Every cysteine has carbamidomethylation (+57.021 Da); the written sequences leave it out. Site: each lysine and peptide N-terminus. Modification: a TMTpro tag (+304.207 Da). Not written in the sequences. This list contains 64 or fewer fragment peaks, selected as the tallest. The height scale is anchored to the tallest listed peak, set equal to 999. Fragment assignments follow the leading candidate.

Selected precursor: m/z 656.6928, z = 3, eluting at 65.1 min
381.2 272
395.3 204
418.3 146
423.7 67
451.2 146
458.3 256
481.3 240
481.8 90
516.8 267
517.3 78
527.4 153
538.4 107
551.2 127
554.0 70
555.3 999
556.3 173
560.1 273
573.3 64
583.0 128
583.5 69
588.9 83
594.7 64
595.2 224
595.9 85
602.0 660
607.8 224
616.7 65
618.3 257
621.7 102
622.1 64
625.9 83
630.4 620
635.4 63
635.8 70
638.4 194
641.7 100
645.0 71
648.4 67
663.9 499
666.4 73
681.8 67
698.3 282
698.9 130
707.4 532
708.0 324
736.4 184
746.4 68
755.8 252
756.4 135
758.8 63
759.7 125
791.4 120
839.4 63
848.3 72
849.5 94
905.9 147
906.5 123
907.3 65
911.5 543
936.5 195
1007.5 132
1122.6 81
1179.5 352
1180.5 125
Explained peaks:
458.3	y4
573.3	y5
736.4	y6
849.5	y7
936.5	y8
1007.5	y9
1122.6	y10
1179.5	y11
707.4	y13^2+
418.3	b1
555.3	b2
395.3	b4^2+
423.7	b5^2+
481.3	b6^2+
516.8	b7^2+
616.7	b9^2+
755.8	b11^2+
791.4	b12^2+
551.2	b8-H2O^2+
607.8	b9-H2O^2+
527.4	a2
698.3	b10^2+ or y13-H2O^2+
1180.5	y11 13C
Call: LHPHGDASIYDALVR
Posterior probability: 99%
Close rivals: none found
Formula: C82[13C]7H139N23[15N]2O25
Calculated monoisotopic mass: 1967.0549 Da
Bond coverage: 11 of 14

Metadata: Organism: Streptomyces formicae. Experimental condition: material: whole-cell biomass; medium: SFM agar; time: 5 days growth. The proteins underwent trypsin digestion. These are CID spectra acquired on Orbitrap Eclipse. Expect fragment mass errors of up to 0.5 m/z.